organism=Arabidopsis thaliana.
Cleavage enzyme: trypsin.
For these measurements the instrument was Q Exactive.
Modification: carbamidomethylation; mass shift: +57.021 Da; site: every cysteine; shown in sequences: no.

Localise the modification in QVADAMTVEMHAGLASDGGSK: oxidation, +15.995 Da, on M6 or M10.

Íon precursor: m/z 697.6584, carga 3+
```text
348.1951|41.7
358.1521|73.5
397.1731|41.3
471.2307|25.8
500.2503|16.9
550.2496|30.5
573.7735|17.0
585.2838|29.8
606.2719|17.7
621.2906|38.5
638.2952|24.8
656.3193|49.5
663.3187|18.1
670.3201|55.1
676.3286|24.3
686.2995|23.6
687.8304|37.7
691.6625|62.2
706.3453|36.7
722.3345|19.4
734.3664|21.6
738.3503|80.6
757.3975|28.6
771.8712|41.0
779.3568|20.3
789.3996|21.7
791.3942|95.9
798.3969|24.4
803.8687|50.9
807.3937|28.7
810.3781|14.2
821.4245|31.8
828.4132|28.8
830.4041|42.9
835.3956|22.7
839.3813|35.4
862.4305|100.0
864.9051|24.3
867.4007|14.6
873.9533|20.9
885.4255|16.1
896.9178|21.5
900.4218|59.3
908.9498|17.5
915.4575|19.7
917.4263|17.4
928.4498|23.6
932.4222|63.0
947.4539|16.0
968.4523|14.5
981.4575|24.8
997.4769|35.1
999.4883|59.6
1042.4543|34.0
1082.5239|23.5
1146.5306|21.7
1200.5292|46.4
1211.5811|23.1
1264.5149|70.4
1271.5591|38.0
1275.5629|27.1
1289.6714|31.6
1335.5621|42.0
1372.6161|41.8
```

A fit to y14++ at 687.8304, y15++ at 738.3503 and y13+ at 1275.5629 is obtained with M10 and not with M6. Position of the modification: M10. Written out: QVADAMTVEM[Oxidation]HAGLASDGGSK.

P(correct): 99%
Fragment ions:
| m/z | ion |
|---|---|
| 348.1951 | y4+ |
| 397.1731 | b4-NH3+ |
| 500.2503 | y11++ |
| 550.2496 | y6+ |
| 573.7735 | y12++ |
| 606.2719 | b11-H2O++ |
| 621.2906 | y7+ |
| 638.2952 | y13++ |
| 676.3286 | precursor-CH4SO+++ |
| 687.8304 | y14++ |
| 691.6625 | precursor-H2O+++ |
| 706.3453 | y15-CH4SO++ |
| 734.3664 | y8+ |
| 738.3503 | y15++ |
| 771.8712 | y16-CH4SO++ |
| 791.3942 | y9+ |
| 798.3969 | b8-H2O+ |
| 803.8687 | y16++ |
| 807.3937 | y17-CH4SO++ |
| 839.3813 | y17++ |
| 862.4305 | y10+ |
| 864.9051 | y18-CH4SO++ |
| 896.9178 | y18++ |
| 900.4218 | y19-CH4SO++ |
| 932.4222 | y19++ |
| 999.4883 | y11+ |
| 1082.5239 | y12-CH4SO+ |
| 1146.5306 | y12+ |
| 1211.5811 | y13-CH4SO+ |
| 1275.5629 | y13+ |